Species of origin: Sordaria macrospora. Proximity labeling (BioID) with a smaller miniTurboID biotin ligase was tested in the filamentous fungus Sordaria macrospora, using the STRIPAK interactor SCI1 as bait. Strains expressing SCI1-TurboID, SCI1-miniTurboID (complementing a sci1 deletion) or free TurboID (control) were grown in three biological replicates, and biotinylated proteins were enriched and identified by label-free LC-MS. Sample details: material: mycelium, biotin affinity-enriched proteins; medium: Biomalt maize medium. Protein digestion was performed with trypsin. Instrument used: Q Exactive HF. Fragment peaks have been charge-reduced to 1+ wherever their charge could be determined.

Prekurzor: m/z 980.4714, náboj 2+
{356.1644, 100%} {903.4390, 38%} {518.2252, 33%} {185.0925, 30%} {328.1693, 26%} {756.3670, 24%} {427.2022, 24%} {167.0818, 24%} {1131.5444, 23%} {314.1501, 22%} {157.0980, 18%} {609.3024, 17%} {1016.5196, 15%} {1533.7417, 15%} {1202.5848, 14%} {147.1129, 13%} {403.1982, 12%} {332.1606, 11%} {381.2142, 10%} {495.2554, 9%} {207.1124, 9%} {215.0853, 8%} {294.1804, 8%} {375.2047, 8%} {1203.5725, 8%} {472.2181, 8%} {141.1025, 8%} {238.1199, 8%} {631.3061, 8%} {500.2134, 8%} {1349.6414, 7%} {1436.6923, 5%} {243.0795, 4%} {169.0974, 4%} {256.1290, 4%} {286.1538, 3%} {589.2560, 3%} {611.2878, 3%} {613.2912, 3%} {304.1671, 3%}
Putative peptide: C(+39.99)VIAPSFADIFFNNSFK 75% or another sequence or form 25%
Labelled peaks:
{356.1644, 100%}(b3) {903.4390, 38%}(y7) {518.2252, 33%}(internal-PSFAD) {185.0925, 30%}(internal-PS) {328.1693, 26%}(a3) {756.3670, 24%}(y6) {427.2022, 24%}(b4) {167.0818, 24%}(internal-PS-H2O) {1131.5444, 23%}(y9) {314.1501, 22%}(internal-PSF-H2O) {157.0980, 18%}(internal-PS-CO) {609.3024, 17%}(y5) {1016.5196, 15%}(y8) {1533.7417, 15%}(y13) {1202.5848, 14%}(y10) {147.1129, 13%}(y1) {403.1982, 12%}(internal-APSF) {332.1606, 11%}(internal-PSF) {381.2142, 10%}(y3) {495.2554, 9%}(y4) {207.1124, 9%}(none) {215.0853, 8%}(a2) {294.1804, 8%}(y2) {375.2047, 8%}(none) {1203.5725, 8%}(none) {472.2181, 8%}(none) {141.1025, 8%}(internal-AP-CO) {238.1199, 8%}(internal-APS-H2O) {631.3061, 8%}(internal-PSFADI) {500.2134, 8%}(none) {1349.6414, 7%}(y11) {1436.6923, 5%}(y12) {243.0795, 4%}(b2) {169.0974, 4%}(internal-AP) {256.1290, 4%}(internal-APS) {286.1538, 3%}(none) {589.2560, 3%}(none) {611.2878, 3%}(b6) {613.2912, 3%}(none) {304.1671, 3%}(none)